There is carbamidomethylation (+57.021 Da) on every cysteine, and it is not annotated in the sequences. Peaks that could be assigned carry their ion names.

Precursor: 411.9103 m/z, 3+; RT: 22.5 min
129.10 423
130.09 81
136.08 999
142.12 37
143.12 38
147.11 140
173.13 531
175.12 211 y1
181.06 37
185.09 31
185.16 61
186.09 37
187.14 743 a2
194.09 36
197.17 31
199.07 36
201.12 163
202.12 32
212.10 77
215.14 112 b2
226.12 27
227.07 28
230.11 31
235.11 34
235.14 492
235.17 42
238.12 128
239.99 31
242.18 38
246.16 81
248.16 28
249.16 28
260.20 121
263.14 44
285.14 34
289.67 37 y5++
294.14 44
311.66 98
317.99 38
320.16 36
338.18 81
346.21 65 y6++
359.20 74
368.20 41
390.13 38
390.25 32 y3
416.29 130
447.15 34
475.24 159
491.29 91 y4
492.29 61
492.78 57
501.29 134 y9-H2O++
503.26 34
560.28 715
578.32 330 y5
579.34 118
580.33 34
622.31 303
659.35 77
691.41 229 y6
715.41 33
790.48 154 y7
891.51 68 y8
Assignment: TLQTVLSTSKR
Confidence in the match: very strong, 99%
Also possible: -
Mods: none | Formula: C52H96N16O18 | Calculated monoisotopic mass: 1232.7089 Da | Order not shown by the fragments: T1-L2, S9-K10

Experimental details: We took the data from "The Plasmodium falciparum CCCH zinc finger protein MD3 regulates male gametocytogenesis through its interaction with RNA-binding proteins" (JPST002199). The study asks how the CCCH zinc finger protein MD3 controls male gametocyte development in Plasmodium falciparum. Proximity labelling (BioID) of MD3 in gametocytes, followed by mass spectrometry of the biotinylated proteins, was used to map its interaction network. Sample details: organism: Plasmodium falciparum. The protease used was trypsin. Fragmentation by HCD.